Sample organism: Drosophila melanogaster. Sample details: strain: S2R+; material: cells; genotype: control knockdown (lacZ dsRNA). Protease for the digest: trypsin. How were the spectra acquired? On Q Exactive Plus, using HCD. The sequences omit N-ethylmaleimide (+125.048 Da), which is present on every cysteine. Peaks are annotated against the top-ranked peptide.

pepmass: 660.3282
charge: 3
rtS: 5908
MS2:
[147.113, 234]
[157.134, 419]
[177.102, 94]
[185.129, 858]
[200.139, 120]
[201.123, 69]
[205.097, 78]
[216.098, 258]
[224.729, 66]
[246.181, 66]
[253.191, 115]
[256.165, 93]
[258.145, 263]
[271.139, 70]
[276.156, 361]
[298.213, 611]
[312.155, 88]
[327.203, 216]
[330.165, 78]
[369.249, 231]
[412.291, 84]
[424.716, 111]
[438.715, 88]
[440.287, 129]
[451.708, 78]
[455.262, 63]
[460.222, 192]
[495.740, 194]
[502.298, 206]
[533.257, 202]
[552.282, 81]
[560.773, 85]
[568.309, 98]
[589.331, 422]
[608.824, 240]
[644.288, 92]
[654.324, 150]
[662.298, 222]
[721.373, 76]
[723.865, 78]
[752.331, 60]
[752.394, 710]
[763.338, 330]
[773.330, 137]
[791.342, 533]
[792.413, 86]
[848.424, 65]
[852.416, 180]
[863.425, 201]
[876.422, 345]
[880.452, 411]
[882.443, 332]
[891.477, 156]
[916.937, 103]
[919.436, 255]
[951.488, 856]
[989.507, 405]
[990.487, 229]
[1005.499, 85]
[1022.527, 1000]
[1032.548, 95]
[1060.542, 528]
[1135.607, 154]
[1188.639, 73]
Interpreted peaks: y_1 at 147.113 | y_2 at 276.156 | y_5 at 533.257 | y_6 at 662.298 | y_7 at 791.342 | y_8 at 919.436 | y_8^2 at 460.222 | y_9^2 at 495.740 | y_10^2 at 552.282 | y_11^2 at 608.824 | y_15^2 at 882.443 | b_2 at 216.098 | b_6 at 763.338 | b_7 at 876.422 | b_7^2 at 438.715 | b_8 at 989.507 | b_9 at 1060.542 | b_10 at 1188.639 | b_12^2 at 723.865 | b_15^2 at 852.416 | b_16^2 at 916.937 | y_2-H2O at 258.145 | y_6-H2O at 644.288 | y_7-H2O at 773.330 | y_8-NH3^2 at 451.708 | a_7 at 848.424 | a_9 at 1032.548 | prec-H2O^3 at 654.324 | int AK at 200.139
Peptide call: SQFERDLLAKEEGAEEK, probability 0.99
Error: -0.8 ppm; Backbone bonds with an ion: 10 of 16; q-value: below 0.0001; Protein's organism: Drosophila melanogaster; Observed mass: 1977.963 Da; Order taken from the database: S1-Q2, F3-D6, G13-E15
Looks chimeric with: ALIAAQYSGAQVK, 2+, precursor 660.37. Ions: b_2 at 185.129 | y_2 at 246.181 | b_3 at 298.213 | b_4 at 369.249 | b_5 at 440.287 | y_5 at 502.298 | y_6 at 589.331 | y_7 at 752.394 | y_8 at 880.452 | y_9 at 951.488 | y_10 at 1022.527 | y_11 at 1135.607